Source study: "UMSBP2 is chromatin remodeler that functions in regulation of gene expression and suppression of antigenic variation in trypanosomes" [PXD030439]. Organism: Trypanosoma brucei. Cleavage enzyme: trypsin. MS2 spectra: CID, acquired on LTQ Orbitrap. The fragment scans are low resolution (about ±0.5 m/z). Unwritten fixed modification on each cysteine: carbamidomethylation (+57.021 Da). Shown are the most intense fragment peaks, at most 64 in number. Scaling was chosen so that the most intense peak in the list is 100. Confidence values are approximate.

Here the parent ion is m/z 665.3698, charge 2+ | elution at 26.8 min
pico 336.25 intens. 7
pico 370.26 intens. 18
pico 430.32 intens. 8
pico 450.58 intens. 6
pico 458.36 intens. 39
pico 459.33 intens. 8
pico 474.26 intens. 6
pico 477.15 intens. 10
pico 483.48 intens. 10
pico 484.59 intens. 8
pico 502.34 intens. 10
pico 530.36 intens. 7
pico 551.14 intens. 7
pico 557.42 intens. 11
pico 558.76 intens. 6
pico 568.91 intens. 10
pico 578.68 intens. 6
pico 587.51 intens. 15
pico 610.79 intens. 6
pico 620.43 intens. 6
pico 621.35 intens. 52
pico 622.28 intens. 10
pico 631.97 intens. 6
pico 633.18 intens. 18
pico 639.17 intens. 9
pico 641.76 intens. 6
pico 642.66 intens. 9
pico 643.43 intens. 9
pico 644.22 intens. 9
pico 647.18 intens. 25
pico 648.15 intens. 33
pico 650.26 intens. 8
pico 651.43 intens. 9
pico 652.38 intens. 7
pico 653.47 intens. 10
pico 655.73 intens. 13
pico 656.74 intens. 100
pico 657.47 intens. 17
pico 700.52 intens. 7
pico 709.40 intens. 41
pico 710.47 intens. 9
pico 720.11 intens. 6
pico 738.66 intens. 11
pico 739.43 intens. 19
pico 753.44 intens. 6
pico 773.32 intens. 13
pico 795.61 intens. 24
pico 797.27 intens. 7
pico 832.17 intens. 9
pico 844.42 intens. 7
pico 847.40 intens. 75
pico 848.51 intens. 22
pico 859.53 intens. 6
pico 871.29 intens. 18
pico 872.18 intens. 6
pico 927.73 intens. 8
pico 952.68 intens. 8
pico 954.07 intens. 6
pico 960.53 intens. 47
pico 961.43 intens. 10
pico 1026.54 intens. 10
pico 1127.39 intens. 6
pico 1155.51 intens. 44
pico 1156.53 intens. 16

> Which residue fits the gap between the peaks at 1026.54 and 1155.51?
A residue mass of 129.04, that of glutamate (E), matches the observed gap of 128.97.

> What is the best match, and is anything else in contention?
VNRLPEAFVER 0.99

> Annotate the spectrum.
prec-H2O++ at 656.74, y7 at 847.40, y5 at 621.35, y8 at 960.53, b10 at 1155.51, b6 at 709.40, y7 isotope at 848.51, b3 at 370.26, b10 isotope at 1156.53, y8 isotope at 961.43, b9 at 1026.54, y5 isotope at 622.28, b6 isotope at 710.47, y9++ at 558.76

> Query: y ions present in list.
y5, y7, y8 and y9.

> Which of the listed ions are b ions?
b3, b6, b9 and b10.

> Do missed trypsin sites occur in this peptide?
Number missed: 1, directly after R3.

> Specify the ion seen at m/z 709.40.
The annotation at m/z 709.40 is b6, which stands for the first 6 residues (VNRLPE), charge 1+.